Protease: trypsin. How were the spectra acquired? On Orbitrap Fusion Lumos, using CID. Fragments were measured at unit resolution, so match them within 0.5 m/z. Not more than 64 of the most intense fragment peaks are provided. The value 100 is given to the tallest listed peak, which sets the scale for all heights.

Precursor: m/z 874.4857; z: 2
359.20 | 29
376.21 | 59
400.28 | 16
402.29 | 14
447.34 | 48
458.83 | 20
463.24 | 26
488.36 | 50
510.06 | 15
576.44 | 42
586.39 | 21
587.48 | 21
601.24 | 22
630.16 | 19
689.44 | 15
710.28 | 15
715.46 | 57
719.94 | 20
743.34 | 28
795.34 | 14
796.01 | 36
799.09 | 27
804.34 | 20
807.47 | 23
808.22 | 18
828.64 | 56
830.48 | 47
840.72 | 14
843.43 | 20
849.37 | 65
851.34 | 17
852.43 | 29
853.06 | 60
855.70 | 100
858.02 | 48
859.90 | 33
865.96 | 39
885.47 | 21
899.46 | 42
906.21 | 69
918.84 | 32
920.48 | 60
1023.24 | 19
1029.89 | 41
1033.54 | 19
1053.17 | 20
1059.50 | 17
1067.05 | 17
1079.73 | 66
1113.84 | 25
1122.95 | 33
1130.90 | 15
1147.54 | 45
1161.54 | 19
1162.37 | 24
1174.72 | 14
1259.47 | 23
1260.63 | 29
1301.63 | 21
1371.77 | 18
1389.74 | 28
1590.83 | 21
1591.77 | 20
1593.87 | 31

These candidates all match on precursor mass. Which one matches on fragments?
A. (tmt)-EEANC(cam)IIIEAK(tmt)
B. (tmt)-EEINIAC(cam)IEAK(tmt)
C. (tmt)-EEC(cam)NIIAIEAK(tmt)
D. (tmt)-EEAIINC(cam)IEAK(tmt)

Answer B: (tmt)-EEINIAC(cam)IEAK(tmt). Matched ions (b and y): 10 for A, 18 for B, 10 for C and 12 for D.

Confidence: very high, 99%
Peak identities: b1 at 359.20, y1 at 376.21, y2 at 447.34, b2 at 488.36, y3 at 576.44, b3 at 601.24, y4 at 689.44, b4 at 715.46, b5 at 828.64, y5 at 849.37, b6 at 899.46, y6 at 920.48, y7 at 1033.54, b7 at 1059.50, y8 at 1147.54, y9 at 1260.63, b9 at 1301.63, y10-H2O at 1371.77, y10 at 1389.74